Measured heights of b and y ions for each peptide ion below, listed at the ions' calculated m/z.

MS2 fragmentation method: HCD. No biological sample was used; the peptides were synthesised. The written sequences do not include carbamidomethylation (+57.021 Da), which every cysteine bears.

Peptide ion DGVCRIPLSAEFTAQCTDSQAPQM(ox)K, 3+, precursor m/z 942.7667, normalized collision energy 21
[
[147.113 5] "y1"
[294.148 5] "y2"
[519.260 100] "y4"
[588.256 4] "b5"
[590.297 27] "y5"
[599.798 18] "b11++"
[655.279 8] "y11++"
[673.332 9] "b12++"
[701.340 23] "b6"
[718.355 3] "y6"
[723.856 15] "b13++"
[741.322 3] "y13++"
[759.375 6] "b14++"
[805.387 10] "y7"
[823.404 13] "b15++"
[903.419 9] "b16++"
[911.477 11] "b8"
[920.414 12] "y8"
[998.509 6] "b9"
[1021.462 13] "y9"
[1054.972 6] "b19++"
[1063.480 8] "y19++"
[1069.546 6] "b10"
[1119.002 8] "b20++"
[1154.520 49] "b21++"
[1181.493 17] "y10"
[1198.589 11] "b11"
[1309.551 14] "y11"
[1345.657 9] "b12"
[1380.588 5] "y12"
[1517.742 8] "b14"
]

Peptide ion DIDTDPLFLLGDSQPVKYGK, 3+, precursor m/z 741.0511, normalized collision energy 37
[
[147.113 11] "y1"
[204.134 34] "y2"
[229.118 71] "b2"
[344.145 25] "b3"
[346.211 3] "y6++"
[367.198 60] "y3"
[445.193 6] "b4"
[495.293 55] "y4"
[539.780 3] "y10++"
[560.220 2] "b5"
[594.361 2] "y5"
[596.322 9] "y11++"
[652.864 5] "y12++"
[691.414 100] "y6"
[726.398 10] "y13++"
[819.472 3] "y7"
[831.467 13] "y15++"
[906.504 30] "y8"
[939.504 3] "y17++"
[1021.531 12] "y9"
[1078.553 73] "y10"
[1191.637 49] "y11"
[1304.721 35] "y12"
[1451.789 20] "y13"
[1564.873 4] "y14"
]

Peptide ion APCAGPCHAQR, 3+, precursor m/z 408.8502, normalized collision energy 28
[
[169.097 13] "b2"
[175.119 13] "y1"
[374.215 24] "y3"
[384.682 32] "y6++"
[413.193 72] "y7++"
[426.168 9] "b8++"
[448.711 57] "y8++"
[511.274 30] "y4"
[528.727 100] "y9++"
[577.253 25] "y10++"
[768.357 11] "y6"
[825.378 23] "y7"
]

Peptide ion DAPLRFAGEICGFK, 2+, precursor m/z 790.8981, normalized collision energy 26
[
[147.113 6] "y1"
[294.181 3] "y2"
[351.203 7] "y3"
[511.233 9] "y4"
[553.309 1] "b5"
[624.317 5] "y5"
[644.311 4] "b12++"
[649.340 2] "y11++"
[697.866 14] "y12++"
[717.845 1] "b13++"
[733.385 100] "y13++"
[753.360 1] "y6"
[771.415 3] "b7"
[810.381 4] "y7"
[881.419 1] "y8"
[957.479 9] "b9"
[1028.487 3] "y9"
[1070.563 9] "b10"
[1230.594 4] "b11"
[1287.615 4] "b12"
[1434.683 5] "b13"
]

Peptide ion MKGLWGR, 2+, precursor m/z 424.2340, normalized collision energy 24
[
[175.119 1] "y1"
[232.140 3] "y2"
[260.143 13] "b2"
[317.164 2] "b3"
[358.714 25] "y6++"
[418.220 11] "y3"
[430.248 2] "b4"
[531.304 5] "y4"
[588.325 100] "y5"
[616.328 1] "b5"
[673.349 1] "b6"
[716.420 13] "y6"
]